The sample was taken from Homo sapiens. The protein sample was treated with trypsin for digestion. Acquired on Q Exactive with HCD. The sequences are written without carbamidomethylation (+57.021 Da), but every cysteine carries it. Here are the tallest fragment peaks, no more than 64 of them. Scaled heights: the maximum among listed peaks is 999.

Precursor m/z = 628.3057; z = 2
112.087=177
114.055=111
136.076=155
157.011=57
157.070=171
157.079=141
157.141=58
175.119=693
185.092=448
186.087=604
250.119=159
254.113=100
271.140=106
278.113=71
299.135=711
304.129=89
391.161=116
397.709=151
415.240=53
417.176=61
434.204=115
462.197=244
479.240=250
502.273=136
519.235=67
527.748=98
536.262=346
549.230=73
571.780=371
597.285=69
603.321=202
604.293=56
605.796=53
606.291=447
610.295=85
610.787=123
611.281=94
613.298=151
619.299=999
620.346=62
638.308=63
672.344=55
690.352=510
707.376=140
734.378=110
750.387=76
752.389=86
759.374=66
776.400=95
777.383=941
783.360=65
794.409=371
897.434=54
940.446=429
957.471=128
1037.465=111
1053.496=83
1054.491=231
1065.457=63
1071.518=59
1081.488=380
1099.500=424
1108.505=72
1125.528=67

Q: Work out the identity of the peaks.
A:
- y1 +R, 175.119
- y5, 620.346
- y6 +S, 707.376
- y7 +S, 794.409
- y7²⁺, 397.709
- y8 +Y, 957.471
- y8²⁺, 479.240
- y9 +N, 1071.518
- y9²⁺, 536.262
- y10²⁺ +A, 571.780
- b1 +(ac)-A, 114.055
- b2 +A, 185.092
- b3 +N, 299.135
- b4 +Y, 462.197
- b5 +S, 549.230
- b10, 1081.488
- y3-NH3, 415.240
- y4-NH3, 502.273
- y5-NH3, 603.321
- y6-NH3, 690.352
- y7-H2O, 776.400
- y7-NH3, 777.383
- y8-NH3, 940.446
- y9-NH3, 1054.491
- y9-NH3²⁺, 527.748
- y10-NH3, 1125.528
- a3, 271.140
- a4, 434.204
- a10, 1053.496
- precursor-H2O²⁺, 619.299
- internal AN, 186.087
- internal NY-CO, 250.119
- internal NY, 278.113
- imm(R-NH3), 112.087
- imm(Y), 136.076

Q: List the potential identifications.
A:
- (ac)-AANYSSTSTRR (99%)

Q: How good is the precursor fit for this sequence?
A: By calculation the m/z is 628.3049, which means an error of +1.2 ppm.

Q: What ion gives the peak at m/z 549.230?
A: m/z 549.230 is b5: the first 5 residues (AANYS), charge 1+.

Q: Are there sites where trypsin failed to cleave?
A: missed=1; after R10.